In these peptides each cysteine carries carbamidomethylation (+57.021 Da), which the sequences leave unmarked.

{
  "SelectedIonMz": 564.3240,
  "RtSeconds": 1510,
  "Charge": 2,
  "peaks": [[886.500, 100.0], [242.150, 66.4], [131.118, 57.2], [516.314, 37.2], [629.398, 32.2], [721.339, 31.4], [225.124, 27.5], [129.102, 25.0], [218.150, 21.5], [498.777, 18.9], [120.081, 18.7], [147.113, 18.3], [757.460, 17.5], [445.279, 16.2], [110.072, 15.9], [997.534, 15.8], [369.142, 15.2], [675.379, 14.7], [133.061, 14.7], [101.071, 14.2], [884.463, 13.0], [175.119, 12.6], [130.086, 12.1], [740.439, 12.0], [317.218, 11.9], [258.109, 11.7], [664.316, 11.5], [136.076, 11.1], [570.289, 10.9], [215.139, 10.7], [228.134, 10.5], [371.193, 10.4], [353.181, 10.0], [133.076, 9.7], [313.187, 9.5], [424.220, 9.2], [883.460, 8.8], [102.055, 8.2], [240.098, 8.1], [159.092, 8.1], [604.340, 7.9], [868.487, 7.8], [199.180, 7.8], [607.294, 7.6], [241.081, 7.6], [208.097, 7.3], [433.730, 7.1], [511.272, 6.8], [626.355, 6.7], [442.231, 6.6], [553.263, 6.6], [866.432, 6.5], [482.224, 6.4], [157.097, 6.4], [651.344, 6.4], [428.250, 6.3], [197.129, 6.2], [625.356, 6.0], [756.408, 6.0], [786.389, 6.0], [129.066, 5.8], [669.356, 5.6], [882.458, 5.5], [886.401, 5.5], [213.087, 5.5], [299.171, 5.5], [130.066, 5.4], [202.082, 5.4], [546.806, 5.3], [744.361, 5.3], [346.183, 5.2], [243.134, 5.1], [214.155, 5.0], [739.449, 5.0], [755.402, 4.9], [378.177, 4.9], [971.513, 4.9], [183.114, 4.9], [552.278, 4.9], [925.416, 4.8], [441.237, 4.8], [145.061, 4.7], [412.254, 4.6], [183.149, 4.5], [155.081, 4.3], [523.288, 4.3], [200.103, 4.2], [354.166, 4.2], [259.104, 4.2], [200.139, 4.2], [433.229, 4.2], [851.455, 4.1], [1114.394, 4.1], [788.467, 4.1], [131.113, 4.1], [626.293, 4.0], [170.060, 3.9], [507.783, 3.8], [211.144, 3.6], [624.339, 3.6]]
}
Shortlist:
#1 LQEQLAQVAK	secure, 99%
Modifications: none
Precursor error: -1.0 ppm
Bond coverage: 9 of 9
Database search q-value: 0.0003
Protein match: Phospho-2-dehydro-3-deoxyheptonate aldolase AroG (aroG, O53512)
Taxon: Mycobacterium tuberculosis
Measured neutral mass: 1126.633 Da
Order not shown by the fragments: none
Fragment matches: y8 = 886.50, b2 = 242.15, y5 = 516.31, y6 = 629.40, b2-NH3 = 225.12, y1-H2O = 129.10, y2 = 218.15, y9-H2O++ = 498.78, y1 = 147.11, y7 = 757.46, y4 = 445.28, y9-NH3 = 997.53, Q immonium = 101.07, y1-NH3 = 130.09, y3 = 317.22, int. QE = 258.11, int. QV = 228.13, b3 = 371.19, b3-H2O = 353.18, int. QLA = 313.19, E immonium = 102.06, int. QE-H2O = 240.10, y8-H2O = 868.49, int. EQLA = 442.23, b4-NH3 = 482.22, y4-NH3 = 428.25, int. AQV = 299.17, a2 = 214.16, int. LAQV = 412.25, int. AQ = 200.10, b3-NH3 = 354.17, y2-H2O = 200.14, y9++ = 507.78

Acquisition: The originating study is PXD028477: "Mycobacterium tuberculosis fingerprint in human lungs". Species listed for the study: Homo sapiens and Mycobacterium tuberculosis H37Rv. Conditions of this sample: material: exhaled breath condensate; extract: total protein, trypsin digest. The digest was prepared with trypsin. MS instrument: Q Exactive HF-X.